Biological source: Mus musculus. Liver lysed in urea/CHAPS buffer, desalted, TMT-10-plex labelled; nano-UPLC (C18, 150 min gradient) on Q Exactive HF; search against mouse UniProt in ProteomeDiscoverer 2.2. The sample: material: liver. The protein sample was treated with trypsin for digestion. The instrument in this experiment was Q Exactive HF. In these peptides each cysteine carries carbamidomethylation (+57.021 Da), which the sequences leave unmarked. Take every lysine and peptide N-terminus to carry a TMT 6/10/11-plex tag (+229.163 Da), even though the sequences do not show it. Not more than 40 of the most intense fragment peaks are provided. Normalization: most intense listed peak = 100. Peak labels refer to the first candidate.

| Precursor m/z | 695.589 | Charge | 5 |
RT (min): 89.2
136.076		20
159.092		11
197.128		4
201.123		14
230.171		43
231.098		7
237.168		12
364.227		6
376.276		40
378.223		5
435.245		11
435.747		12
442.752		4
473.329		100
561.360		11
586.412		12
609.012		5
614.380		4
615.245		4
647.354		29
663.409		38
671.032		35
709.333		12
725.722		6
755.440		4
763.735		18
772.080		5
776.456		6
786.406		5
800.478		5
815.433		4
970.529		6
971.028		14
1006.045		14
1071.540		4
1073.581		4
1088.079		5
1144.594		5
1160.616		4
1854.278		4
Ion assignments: 376.276 y_1 +K, 473.329 y_2 +P, 237.168 y_2++, 586.412 y_3 +L, 755.440 b_4, 378.223 b_4++, 435.245 b_5++ +N, 663.409 b_7++ +VK, 776.456 b_9++ +PE, 609.012 b_11+++ +CL, 970.529 b_12++ +D, 647.354 b_12+++, 1006.045 b_13++ +A, 671.032 b_13+++, 1144.594 b_15++ +YN, 201.123 int SL, 231.098 int TE, 615.245 int PECLD, 136.076 imm. Y, 230.171 intact tag, 435.747 b_5++ isotope
ID: IQFHNVKPECLDAYNSLTEAVLPK, probability 0.90
Elemental formula: C149[13C]12H256N35[15N]3O44S | Calculated mass: 3472.8997 Da | Bond coverage: 11 of 23 | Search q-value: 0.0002 | Organism: Mus musculus | Observed mass: 3472.909 Da | Order not fixed by the main ion series: I1-H4, V6-K7, P8-E9, C10-L11, Y14-N15, S16-V21